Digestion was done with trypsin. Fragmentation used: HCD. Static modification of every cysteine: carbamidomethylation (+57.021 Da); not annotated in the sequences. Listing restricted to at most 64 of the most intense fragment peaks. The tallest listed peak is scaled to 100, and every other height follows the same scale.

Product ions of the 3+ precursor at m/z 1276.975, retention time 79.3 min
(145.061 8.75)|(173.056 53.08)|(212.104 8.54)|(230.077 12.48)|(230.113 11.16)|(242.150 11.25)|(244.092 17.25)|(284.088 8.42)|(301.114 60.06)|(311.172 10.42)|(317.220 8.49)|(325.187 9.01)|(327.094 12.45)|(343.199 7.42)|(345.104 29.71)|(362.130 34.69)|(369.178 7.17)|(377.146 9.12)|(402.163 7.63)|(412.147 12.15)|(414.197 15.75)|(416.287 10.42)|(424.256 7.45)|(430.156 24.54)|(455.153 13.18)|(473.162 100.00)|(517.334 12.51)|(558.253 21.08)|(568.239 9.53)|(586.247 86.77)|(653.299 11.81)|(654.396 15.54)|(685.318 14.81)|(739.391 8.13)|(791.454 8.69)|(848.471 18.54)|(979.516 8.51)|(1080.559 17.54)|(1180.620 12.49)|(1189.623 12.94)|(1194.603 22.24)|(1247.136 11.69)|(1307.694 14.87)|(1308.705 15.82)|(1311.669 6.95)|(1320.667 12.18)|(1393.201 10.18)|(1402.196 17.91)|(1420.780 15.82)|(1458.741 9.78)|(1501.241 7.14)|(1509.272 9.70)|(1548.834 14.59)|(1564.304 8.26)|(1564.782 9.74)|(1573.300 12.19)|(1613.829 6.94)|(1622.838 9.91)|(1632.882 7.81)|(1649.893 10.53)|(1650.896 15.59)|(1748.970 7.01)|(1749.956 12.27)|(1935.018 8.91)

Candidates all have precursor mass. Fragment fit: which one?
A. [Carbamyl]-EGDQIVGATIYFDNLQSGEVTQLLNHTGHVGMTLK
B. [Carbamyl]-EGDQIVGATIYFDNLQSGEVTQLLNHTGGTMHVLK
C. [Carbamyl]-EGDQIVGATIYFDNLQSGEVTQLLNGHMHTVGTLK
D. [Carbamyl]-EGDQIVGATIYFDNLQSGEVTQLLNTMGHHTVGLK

D.

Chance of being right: 0.90
Assignments: 473.162 [b4] | 586.247 [b5] | 301.114 [internal GDQ] | 173.056 [b1] | 345.104 [b3] | 1194.603 [y11] | 558.253 [a5] | 848.471 [y8] | 1080.559 [y10] | 244.092 [internal DQ] | 1308.705 [y12+i] | 1420.780 [y13] | 414.197 [internal GDQI] | 1650.896 [y15+i] | 654.396 [y6] | 1307.694 [y12] | 685.318 [b6] | 1548.834 [y14] | 455.153 [b4-H2O] | 517.334 [y5] | 1180.620 [y22-NH3(2+)] | 230.077 [b2] | 327.094 [b3-H2O] | 242.150 [internal QI] | 230.113 [internal TQ] | 1649.893 [y15] | 416.287 [y4] | 1393.201 [y25-NH3(2+)] | 568.239 [b5-H2O] | 377.146 [internal FDN] | 325.187 [internal TQL-H2O] | 1935.018 [y18] | 145.061 [a1] | 791.454 [y7] | 212.104 [internal TQ-H2O] | 979.516 [y9] | 317.220 [y3] | 1564.304 [y29-NH3(2+)] | 402.163 [internal QSGE] | 343.199 [internal TQL] | 1748.970 [y16] | 1311.669 [y24-NH3(2+)] | 1613.829 [y30-NH3(2+)]